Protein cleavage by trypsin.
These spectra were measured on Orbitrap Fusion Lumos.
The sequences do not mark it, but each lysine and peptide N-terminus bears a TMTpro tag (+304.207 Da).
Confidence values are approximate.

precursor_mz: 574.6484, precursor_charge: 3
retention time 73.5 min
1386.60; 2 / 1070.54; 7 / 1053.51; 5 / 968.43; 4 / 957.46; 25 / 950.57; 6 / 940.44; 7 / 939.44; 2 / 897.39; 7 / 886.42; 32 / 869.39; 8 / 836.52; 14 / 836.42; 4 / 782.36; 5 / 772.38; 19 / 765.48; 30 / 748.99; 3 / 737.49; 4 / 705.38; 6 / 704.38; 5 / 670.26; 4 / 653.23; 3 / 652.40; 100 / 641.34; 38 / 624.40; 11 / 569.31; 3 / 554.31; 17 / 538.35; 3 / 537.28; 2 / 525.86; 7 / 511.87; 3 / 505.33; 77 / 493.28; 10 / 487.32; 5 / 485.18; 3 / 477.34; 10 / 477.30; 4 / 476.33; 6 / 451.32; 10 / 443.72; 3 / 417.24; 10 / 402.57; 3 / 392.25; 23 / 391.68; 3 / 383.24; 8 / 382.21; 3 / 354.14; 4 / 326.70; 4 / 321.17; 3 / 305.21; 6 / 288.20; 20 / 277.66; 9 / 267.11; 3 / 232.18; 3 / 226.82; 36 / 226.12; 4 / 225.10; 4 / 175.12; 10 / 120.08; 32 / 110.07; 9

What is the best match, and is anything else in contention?
SLFLANMSHEIR
Confidence: secure

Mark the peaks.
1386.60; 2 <?> / 1070.54; 7 <y(9)> / 1053.51; 5 <y(9)-NH3> / 968.43; 4 <?> / 957.46; 25 <y(8)> / 950.57; 6 <b(6)> / 940.44; 7 <y(8)-NH3> / 939.44; 2 <y(8)-H2O> / 897.39; 7 <?> / 886.42; 32 <y(7)> / 869.39; 8 <y(7)-NH3> / 836.52; 14 <b(5)> / 836.42; 4 <?> / 782.36; 5 <?> / 772.38; 19 <y(6)> / 765.48; 30 <b(4)> / 748.99; 3 <?> / 737.49; 4 <a(4)> / 705.38; 6 <?> / 704.38; 5 <?> / 670.26; 4 <?> / 653.23; 3 <?> / 652.40; 100 <b(3)> / 641.34; 38 <y(5)> / 624.40; 11 <a(3)> / 569.31; 3 <?> / 554.31; 17 <y(4)> / 538.35; 3 <?> / 537.28; 2 <y(4)-NH3> / 525.86; 7 <?> / 511.87; 3 <?> / 505.33; 77 <b(2)> / 493.28; 10 <?> / 487.32; 5 <b(2)-H2O> / 485.18; 3 <internal-MSHE> / 477.34; 10 <a(2)> / 477.30; 4 <?> / 476.33; 6 <?> / 451.32; 10 <?> / 443.72; 3 <y(7)++> / 417.24; 10 <y(3)> / 402.57; 3 <?> / 392.25; 23 <b(1)> / 391.68; 3 <?> / 383.24; 8 <?> / 382.21; 3 <?> / 354.14; 4 <internal-SHE> / 326.70; 4 <?> / 321.17; 3 <y(5)++> / 305.21; 6 <intact tag> / 288.20; 20 <y(2)> / 277.66; 9 <y(4)++> / 267.11; 3 <internal-HE> / 232.18; 3 <?> / 226.82; 36 <?> / 226.12; 4 <?> / 225.10; 4 <internal-SH> / 175.12; 10 <y(1)> / 120.08; 32 <imm. F> / 110.07; 9 <imm. H>